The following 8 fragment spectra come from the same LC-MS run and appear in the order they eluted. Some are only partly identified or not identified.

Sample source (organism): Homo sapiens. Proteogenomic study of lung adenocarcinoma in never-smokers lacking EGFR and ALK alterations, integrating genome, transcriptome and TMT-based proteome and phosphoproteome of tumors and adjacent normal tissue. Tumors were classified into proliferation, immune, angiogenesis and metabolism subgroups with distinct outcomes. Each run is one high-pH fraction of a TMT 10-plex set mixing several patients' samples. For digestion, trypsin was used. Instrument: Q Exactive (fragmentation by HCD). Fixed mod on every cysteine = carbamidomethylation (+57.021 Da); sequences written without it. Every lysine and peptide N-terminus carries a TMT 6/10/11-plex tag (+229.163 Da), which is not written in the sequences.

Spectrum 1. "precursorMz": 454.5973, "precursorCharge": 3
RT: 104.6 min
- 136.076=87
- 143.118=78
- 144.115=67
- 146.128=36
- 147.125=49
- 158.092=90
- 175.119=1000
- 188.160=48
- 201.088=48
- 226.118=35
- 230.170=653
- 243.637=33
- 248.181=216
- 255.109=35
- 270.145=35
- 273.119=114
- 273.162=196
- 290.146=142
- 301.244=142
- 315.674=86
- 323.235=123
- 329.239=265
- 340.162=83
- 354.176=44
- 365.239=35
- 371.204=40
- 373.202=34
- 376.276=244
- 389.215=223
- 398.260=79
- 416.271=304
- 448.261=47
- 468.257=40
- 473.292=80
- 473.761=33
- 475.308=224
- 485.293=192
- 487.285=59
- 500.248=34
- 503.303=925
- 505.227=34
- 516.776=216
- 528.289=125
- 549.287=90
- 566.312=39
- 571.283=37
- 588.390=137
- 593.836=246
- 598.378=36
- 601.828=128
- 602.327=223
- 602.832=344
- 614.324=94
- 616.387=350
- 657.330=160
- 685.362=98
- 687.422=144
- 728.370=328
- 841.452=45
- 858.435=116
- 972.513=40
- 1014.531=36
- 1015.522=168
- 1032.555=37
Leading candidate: VSSLAERVDR picked at isotope +1 - 0.99
Calculated monoisotopic mass: 1359.7673 Da; Bonds covered: 9 of 9; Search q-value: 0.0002; Protein's organism: Homo sapiens
Assigned peaks: 175.119: y1, 290.146: y2, 389.215: y3, 273.162: y4^2, 373.202: y6^2, 516.776: y9^2, 329.239: b1, 416.271: b2, 503.303: b3, 616.387: b4, 687.422: b5, 593.836: b9^2, 158.092: y1-17, 273.119: y2-17, 371.204: y3-18, 528.289: y4-17, 657.330: y5-17, 728.370: y6-17, 841.452: y7-17, 1014.531: y9-18, 1015.522: y9-17, 398.260: b2-18, 485.293: b3-18, 598.378: b4-18, 301.244: a1, 475.308: a3, 588.390: a4, 448.261: precursor-18^3, 201.088: AE internal, 500.248: ERVD internal, 230.170: cleaved tag

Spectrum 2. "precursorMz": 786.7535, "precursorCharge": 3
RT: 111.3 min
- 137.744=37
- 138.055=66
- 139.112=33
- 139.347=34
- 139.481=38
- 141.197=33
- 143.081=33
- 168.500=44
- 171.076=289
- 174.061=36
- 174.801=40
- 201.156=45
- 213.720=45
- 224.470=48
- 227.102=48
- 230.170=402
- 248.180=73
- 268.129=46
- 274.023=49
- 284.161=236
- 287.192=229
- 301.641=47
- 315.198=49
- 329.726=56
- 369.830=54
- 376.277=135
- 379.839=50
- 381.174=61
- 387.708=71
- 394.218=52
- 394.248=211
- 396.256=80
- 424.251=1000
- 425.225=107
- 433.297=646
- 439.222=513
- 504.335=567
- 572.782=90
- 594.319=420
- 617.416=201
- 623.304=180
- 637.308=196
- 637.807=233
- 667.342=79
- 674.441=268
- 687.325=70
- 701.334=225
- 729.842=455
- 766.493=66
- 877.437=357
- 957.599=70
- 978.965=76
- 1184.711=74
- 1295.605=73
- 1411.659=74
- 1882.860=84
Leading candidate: GHP[+15.9949]GP[+15.9949]P[+15.9949]GPP[+15.9949]GEQGLP[+15.9949]GLAGK - 0.70
Assigned peaks: 376.277: y1, 433.297: y2, 504.335: y3, 617.416: y4, 674.441: y5, 394.248: y6^2, 957.599: y8, 287.192: b1, 424.251: b2, 594.319: b4, 877.437: b7, 439.222: b7^2, 572.782: b10^2, 637.308: b11^2, 701.334: b12^2, 729.842: b13^2, 396.256: a2, 143.081: P[+15.9949]G-28 internal, 171.076: P[+15.9949]G internal, 227.102: P[+15.9949]P[+15.9949] internal, 268.129: P[+15.9949]GP internal, 284.161: GLP[+15.9949] internal, 381.174: P[+15.9949]P[+15.9949]GP internal, 230.170: cleaved tag, 637.807: b11^2 13C

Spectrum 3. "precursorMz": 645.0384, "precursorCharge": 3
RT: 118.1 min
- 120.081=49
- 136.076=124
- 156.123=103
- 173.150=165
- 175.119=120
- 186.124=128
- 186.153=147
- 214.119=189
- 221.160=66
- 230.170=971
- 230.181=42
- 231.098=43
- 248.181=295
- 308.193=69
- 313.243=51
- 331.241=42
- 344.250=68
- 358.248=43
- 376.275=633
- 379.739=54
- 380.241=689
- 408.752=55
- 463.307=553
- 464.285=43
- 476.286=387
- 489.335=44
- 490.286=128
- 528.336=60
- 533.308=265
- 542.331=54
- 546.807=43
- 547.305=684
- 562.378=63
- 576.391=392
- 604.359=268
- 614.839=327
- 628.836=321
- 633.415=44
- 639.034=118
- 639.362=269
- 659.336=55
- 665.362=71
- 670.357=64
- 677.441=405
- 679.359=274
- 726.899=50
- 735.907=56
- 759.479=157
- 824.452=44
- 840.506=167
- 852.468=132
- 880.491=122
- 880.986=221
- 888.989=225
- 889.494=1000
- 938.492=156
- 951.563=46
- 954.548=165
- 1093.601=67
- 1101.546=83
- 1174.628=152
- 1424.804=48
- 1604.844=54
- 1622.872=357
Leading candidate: GKDGYNYTLSK - 0.99
Calculated monoisotopic mass: 1932.0925 Da; Bonds covered: 8 of 10; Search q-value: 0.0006; Protein's organism: Homo sapiens; Cleavage: one end was not made by the enzyme
Assigned peaks: 376.275: y1, 463.307: y2, 576.391: y3, 677.441: y4, 840.506: y5, 954.548: y6, 1174.628: y8, 759.479: b3, 380.241: b3^2, 408.752: b4^2, 490.286: b5^2, 1093.601: b6, 547.305: b6^2, 628.836: b7^2, 679.359: b8^2, 735.907: b9^2, 670.357: b8-18^2, 726.899: b9-18^2, 639.034: precursor-18^3, 639.362: precursor-17^3, 136.076: imm Y, 230.170: cleaved tag

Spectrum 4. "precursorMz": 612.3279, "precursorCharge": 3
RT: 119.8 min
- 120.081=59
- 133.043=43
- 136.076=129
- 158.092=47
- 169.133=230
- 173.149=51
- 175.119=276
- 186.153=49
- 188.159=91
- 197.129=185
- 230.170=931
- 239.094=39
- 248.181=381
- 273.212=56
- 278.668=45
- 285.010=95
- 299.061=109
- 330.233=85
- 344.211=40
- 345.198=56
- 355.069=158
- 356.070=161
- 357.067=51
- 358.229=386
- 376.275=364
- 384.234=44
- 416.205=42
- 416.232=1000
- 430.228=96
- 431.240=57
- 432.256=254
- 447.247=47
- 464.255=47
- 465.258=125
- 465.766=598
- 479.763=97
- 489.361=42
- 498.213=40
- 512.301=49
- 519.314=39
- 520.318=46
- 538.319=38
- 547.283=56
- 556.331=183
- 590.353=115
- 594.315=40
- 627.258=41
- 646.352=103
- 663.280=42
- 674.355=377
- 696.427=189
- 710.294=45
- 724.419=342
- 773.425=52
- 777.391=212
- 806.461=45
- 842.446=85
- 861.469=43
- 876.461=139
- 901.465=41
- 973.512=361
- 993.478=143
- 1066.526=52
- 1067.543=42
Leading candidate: QPTPAHPVMVDLSGR picked at isotope +1 - 0.90
Calculated monoisotopic mass: 1832.9770 Da; Bonds covered: 10 of 14; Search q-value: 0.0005; Protein's organism: Homo sapiens
Assigned peaks: 175.119: y1, 432.256: y4, 547.283: y5, 646.352: y6, 777.391: y7, 876.461: y8, 973.512: y9, 358.229: b1, 556.331: b3, 724.419: b5, 861.469: b6, 431.240: b6^2, 158.092: y1-17, 538.319: b3-18, 330.233: a1, 696.427: a5, 230.170: cleaved tag

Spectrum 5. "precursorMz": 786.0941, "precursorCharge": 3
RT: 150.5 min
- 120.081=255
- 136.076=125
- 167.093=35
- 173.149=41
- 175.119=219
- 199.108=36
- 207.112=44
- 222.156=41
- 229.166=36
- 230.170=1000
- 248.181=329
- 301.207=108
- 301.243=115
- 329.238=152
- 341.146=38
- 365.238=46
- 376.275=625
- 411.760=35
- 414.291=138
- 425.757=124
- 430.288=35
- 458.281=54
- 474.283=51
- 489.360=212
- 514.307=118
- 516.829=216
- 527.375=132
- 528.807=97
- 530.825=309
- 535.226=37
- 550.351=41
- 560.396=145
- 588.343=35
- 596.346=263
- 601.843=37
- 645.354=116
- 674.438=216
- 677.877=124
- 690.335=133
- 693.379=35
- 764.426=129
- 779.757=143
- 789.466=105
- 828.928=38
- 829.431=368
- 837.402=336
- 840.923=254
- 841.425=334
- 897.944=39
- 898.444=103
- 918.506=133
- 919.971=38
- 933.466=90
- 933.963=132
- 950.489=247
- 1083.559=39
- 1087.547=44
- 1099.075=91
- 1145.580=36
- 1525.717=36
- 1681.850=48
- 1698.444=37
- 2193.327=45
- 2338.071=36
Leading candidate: AIIRENEFSFEDNAIK picked at isotope +2 - 0.85
Calculated monoisotopic mass: 2353.2684 Da; Bonds covered: 11 of 15; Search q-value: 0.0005; Protein's organism: Homo sapiens
Assigned peaks: 376.275: y1, 489.360: y2, 560.396: y3, 674.438: y4, 789.466: y5, 918.506: y6, 301.207: b1, 414.291: b2, 527.375: b3, 601.843: b8^2, 645.354: b9^2, 840.923: b12^2, 897.944: b13^2, 933.466: b14^2, 779.757: precursor-17^3, 120.081: imm F, 230.170: cleaved tag, 841.425: b12^2 13C, 898.444: b13^2 13C, 933.963: b14^2 13C

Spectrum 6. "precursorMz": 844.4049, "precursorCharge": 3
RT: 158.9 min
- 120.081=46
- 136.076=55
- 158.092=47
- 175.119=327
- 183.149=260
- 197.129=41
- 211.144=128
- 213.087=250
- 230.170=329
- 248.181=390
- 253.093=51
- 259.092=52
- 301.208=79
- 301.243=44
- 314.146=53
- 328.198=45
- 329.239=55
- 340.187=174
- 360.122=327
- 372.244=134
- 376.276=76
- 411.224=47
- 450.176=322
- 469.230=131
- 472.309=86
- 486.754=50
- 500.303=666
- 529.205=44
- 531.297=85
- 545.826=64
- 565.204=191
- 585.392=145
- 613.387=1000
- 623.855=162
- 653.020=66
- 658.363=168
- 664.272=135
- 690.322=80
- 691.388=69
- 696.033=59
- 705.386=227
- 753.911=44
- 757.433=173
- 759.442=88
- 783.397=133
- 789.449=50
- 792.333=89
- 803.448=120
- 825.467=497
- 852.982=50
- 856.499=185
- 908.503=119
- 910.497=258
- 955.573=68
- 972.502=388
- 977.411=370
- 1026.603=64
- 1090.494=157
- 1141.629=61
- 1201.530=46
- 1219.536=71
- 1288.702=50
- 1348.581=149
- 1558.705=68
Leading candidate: AAQLPDM[+15.9949]PLEELGQQVDCDR picked at isotope +1 - 0.90
Calculated monoisotopic mass: 2529.2042 Da; Bonds covered: 15 of 19; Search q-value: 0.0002; Protein's organism: Homo sapiens
Assigned peaks: 175.119: y1, 450.176: y3, 565.204: y4, 664.272: y5, 792.333: y6, 977.411: y8, 1090.494: y9, 1219.536: y10, 1348.581: y11, 1558.705: y13, 301.208: b1, 372.244: b2, 500.303: b3, 613.387: b4, 825.467: b6, 972.502: b7, 158.092: y1-17, 1201.530: y10-18, 908.503: b7-64, 472.309: a3, 585.392: a4, 183.149: LP-28 internal, 211.144: LP internal, 213.087: PD internal, 259.092: EE internal, 314.146: GQQ internal, 340.187: PLE internal, 360.122: PDM[+15.9949] internal, 469.230: PLEE internal, 230.170: cleaved tag

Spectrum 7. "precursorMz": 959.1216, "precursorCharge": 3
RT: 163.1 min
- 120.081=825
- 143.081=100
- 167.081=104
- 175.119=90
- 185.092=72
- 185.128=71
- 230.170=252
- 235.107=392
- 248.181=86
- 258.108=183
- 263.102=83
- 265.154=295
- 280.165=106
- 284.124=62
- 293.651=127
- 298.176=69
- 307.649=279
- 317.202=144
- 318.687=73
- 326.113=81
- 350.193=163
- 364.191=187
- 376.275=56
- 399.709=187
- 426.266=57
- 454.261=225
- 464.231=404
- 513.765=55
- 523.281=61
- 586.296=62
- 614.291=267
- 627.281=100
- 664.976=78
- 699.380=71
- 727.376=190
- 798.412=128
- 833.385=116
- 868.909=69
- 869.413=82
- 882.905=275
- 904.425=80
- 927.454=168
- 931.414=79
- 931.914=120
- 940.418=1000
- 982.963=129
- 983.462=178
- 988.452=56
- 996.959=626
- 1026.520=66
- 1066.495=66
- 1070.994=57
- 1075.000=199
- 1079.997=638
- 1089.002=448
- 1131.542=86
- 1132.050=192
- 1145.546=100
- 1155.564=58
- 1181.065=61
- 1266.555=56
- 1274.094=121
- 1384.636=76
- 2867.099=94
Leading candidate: SHCIAEVENDEM[+15.9949]PADLPSLAADFV - 0.70; or SHCIAEVENDEMP[+15.9949]ADLPSLAADFV - 0.10; or SHCIAEVENDEMPADLP[+15.9949]SLAADFV - 0.10
The site of the modification is ambiguous.
Protein's organism: Homo sapiens
Assigned peaks (first sequence): 265.154: y2, 317.202: b1, 454.261: b2, 614.291: b3, 307.649: b3^2, 727.376: b4, 364.191: b4^2, 798.412: b5, 399.709: b5^2, 927.454: b6, 464.231: b6^2, 1026.520: b7, 513.765: b7^2, 1155.564: b8, 1384.636: b10, 426.266: a2, 586.296: a3, 699.380: a4, 258.108: AAD internal, 280.165: LPS-18 internal, 284.124: PAD internal, 298.176: LPS internal, 120.081: imm F, 230.170: cleaved tag

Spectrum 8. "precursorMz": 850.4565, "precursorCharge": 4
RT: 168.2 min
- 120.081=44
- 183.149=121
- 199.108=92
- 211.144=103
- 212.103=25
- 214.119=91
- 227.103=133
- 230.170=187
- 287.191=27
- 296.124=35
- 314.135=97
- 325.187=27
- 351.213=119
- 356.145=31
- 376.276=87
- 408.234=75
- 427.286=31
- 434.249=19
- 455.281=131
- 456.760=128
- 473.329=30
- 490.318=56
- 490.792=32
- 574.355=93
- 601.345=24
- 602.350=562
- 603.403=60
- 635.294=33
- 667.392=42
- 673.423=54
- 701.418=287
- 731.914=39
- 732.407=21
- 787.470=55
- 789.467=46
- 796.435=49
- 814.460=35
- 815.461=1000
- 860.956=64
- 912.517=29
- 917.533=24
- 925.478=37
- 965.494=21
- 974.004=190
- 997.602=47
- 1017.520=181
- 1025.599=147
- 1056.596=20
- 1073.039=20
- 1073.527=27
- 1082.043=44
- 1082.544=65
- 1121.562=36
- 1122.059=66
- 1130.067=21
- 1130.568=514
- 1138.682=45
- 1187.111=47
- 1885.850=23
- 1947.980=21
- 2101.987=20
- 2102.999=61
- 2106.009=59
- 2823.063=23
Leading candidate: GPAFVNPLIPESPEEEELFRQGELNK picked at isotope +1 - 0.99
Calculated monoisotopic mass: 3396.7971 Da; Bonds covered: 21 of 25; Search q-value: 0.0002; Protein's organism: Homo sapiens
Assigned peaks: 376.276: y1, 490.318: y2, 603.403: y3, 789.467: y5, 917.533: y6, 667.392: y9^2, 731.914: y10^2, 796.435: y11^2, 860.956: y12^2, 925.478: y13^2, 974.004: y14^2, 1017.520: y15^2, 1082.043: y16^2, 1130.568: y17^2, 1187.111: y18^2, 287.191: b1, 455.281: b3, 602.350: b4, 701.418: b5, 815.461: b6, 912.517: b7, 1025.599: b8, 1138.682: b9, 1056.596: y7-17, 965.494: y14-17^2, 1073.039: y16-18^2, 1073.527: y16-17^2, 1121.562: y17-18^2, 1122.059: y17-17^2, 427.286: a3, 574.355: a4, 673.423: a5, 787.470: a6, 997.602: a8, 183.149: PL-28 internal, 199.108: PE-28 internal, 211.144: PL internal, 212.103: NP internal, 214.119: VN internal, 227.103: PE internal, 296.124: PES-18 internal, 314.135: PES internal, 325.187: NPL internal, 356.145: PEE internal, 120.081: imm F, 230.170: cleaved tag, 1082.544: y16^2 13C